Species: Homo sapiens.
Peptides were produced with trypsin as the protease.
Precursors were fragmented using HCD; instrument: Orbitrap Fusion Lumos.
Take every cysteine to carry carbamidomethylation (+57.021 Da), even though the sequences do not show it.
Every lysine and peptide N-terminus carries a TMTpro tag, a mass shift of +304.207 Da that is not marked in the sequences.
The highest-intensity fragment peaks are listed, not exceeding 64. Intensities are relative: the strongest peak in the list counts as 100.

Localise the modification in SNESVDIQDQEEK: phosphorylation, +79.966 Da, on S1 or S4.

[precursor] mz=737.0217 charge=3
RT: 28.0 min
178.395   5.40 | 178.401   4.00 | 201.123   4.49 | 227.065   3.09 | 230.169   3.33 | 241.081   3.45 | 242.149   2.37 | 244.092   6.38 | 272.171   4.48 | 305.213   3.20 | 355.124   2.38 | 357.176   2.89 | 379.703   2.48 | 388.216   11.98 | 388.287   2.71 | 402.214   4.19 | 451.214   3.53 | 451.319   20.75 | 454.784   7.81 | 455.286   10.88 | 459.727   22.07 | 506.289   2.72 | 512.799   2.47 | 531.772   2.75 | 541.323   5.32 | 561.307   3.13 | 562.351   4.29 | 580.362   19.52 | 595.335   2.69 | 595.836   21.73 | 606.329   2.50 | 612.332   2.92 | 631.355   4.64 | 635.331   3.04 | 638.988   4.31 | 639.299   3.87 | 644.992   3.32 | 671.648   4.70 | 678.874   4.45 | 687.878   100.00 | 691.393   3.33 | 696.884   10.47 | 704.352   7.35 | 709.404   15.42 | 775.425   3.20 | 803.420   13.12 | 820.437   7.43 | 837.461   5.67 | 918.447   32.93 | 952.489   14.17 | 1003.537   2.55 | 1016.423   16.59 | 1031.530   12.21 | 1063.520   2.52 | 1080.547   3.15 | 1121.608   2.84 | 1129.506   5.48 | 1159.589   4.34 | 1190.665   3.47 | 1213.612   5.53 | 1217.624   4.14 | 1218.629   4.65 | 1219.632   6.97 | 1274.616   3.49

The location is S4: SNES(ph)VDIQDQEEK. There is a fit between b2 at 506.289 and b3 at 635.331 and S4, and none between b2 at 506.289 and b3 at 635.331 and S1.

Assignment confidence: near certain
Peak labels: 451.319 is y1 +K; 580.362 is y2 +E; 709.404 is y3 +E; 837.461 is y4 +Q; 952.489 is y5 +D; 1080.547 is y6 +Q; 506.289 is b2 +SN; 635.331 is b3 +E; 1016.423 is b6 +S(ph)VD; 1129.506 is b7 +I; 562.351 is y2-H2O; 691.393 is y3-H2O; 820.437 is y4-NH3; 1063.520 is y6-NH3; 531.772 is y6-H2O^2; 803.420 is b5-H3PO4; 918.447 is b6-H3PO4; 1031.530 is b7-H3PO4; 1159.589 is b8-H3PO4; 1274.616 is b9-H3PO4; 357.176 is int DIQ; 305.213 is cleaved tag